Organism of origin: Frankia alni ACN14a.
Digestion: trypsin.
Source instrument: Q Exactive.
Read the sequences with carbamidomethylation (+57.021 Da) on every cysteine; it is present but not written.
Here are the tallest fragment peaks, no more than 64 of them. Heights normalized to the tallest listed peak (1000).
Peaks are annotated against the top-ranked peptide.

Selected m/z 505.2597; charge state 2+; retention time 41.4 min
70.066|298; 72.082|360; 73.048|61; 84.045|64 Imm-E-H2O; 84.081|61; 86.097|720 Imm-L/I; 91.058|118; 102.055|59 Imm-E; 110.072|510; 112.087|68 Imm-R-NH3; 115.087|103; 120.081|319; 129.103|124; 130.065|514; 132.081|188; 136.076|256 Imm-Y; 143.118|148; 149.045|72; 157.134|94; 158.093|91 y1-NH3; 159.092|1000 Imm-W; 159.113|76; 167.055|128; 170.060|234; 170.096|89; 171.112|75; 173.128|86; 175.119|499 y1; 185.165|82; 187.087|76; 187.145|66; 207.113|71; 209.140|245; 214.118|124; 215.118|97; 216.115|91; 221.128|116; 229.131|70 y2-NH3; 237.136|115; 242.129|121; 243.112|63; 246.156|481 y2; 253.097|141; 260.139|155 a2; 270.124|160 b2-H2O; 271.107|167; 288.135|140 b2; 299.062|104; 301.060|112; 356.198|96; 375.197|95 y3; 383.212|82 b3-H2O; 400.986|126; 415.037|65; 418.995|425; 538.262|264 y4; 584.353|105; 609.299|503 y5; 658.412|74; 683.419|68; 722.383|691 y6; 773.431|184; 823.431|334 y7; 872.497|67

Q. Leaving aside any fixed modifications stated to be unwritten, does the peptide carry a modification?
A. Nope.

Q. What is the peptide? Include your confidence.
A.
#1 WTLAYEAR - confident, 99%